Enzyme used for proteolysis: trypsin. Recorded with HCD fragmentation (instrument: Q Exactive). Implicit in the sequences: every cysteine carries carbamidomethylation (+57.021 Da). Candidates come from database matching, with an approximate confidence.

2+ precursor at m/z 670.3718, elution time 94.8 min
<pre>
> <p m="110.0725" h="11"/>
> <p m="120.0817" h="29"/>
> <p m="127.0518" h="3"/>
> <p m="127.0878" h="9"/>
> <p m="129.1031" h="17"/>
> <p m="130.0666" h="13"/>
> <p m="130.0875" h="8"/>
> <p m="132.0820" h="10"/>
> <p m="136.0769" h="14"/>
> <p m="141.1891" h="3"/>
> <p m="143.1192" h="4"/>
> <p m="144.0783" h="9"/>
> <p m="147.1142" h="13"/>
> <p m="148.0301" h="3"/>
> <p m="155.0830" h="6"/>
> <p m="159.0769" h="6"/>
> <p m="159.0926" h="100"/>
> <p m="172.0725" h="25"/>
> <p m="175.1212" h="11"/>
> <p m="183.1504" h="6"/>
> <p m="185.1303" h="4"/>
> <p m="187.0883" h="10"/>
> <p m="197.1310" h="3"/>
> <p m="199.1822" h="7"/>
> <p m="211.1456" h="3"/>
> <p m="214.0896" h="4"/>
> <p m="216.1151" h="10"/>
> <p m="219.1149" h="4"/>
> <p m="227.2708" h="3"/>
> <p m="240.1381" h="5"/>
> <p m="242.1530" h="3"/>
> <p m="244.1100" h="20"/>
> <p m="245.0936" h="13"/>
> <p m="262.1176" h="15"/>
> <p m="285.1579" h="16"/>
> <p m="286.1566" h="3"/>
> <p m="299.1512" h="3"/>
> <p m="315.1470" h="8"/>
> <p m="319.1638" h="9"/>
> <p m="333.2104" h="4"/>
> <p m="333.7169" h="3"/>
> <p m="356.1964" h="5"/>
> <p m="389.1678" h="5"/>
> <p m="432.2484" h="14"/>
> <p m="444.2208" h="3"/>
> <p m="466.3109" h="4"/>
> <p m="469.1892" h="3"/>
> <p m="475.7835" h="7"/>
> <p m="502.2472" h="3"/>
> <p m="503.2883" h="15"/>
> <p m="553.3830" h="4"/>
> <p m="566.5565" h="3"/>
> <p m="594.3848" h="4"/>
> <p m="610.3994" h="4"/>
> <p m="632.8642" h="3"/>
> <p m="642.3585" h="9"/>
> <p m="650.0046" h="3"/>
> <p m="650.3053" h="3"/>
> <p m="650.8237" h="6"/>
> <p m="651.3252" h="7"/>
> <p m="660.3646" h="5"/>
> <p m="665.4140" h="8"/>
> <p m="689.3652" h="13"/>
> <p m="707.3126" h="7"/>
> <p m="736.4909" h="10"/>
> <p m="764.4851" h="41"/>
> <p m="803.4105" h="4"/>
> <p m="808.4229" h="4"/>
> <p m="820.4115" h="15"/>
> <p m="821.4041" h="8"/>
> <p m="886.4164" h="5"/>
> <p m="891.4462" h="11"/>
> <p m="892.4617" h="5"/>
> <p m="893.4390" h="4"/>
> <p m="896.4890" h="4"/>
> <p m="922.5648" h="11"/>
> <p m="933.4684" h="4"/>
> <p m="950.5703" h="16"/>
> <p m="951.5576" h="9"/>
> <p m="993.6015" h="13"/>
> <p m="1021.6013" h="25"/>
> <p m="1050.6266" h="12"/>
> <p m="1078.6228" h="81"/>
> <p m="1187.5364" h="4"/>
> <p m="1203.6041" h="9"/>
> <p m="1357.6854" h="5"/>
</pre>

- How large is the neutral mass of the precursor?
  1338.729 Da, which is the difference m/z − 1.00728 multiplied by 2.

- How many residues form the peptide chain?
  It has 12 residues.

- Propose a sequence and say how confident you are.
  RIPVQAVWAGWG, confident, 99%

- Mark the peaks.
  immonium W = 159.0926, y2-H2O = 244.1100, y2 = 262.1176, int WAG = 315.1470, b6++ = 333.2104, b4 = 466.3109, b8++ = 475.7835, b5 = 594.3848, b11++ = 632.8642, b6 = 665.4140, a7 = 736.4909, b7 = 764.4851, a8 = 922.5648, b8 = 950.5703, a9 = 993.6015, b9 = 1021.6013, a10 = 1050.6266, b10 = 1078.6228

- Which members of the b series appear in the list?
  b4, b5, b6, b7, b8, b9, b10 and b11.